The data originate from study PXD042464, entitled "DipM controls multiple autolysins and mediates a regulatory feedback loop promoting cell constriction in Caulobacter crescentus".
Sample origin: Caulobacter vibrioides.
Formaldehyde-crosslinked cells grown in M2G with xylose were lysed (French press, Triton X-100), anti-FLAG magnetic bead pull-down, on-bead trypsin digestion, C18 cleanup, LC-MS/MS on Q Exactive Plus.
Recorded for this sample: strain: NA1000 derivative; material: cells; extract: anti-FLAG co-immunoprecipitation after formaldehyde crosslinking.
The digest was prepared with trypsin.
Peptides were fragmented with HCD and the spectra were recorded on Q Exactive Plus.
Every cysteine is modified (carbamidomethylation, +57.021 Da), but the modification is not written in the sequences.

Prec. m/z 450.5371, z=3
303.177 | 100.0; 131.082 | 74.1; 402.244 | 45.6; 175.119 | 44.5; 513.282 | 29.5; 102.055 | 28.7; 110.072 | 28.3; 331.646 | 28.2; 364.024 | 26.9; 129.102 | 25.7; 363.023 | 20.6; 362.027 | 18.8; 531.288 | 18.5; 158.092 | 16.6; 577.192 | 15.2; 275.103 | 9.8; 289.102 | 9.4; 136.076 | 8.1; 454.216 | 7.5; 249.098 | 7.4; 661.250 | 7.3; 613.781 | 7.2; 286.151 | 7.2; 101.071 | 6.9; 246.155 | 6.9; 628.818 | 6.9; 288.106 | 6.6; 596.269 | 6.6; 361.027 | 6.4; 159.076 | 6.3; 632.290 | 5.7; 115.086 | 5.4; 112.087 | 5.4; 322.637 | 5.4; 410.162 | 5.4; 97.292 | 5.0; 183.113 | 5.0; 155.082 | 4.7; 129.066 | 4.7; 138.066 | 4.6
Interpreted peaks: y1 +R 175.119, y2 +A 246.155, y3 +G 303.177, y4 +V 402.244, y5 +E 531.288, y10^2 596.269, b2 +SA 159.076, b5 +E[Cation:Al]HQ 577.192, b5^2 289.102, b7^2 +IE 410.162, y1-NH3 158.092, y3-NH3 286.151, y5-H2O 513.282, a2 131.082, GA internal 129.066, imm. Q 101.071, imm. E 102.055, imm. H 110.072, imm. R-NH3 112.087
Putative peptide: SAEHQIEEVGAR + an aluminium ion in place of three protons (+23.958 Da) (site open)
Estimated confidence: 0.90
Runners-up: n/a
Source protein: Ketol-acid reductoisomerase (NADP(+)) (ilvC, B8GXW2); Residues: 309-320; Organism: Caulobacter vibrioides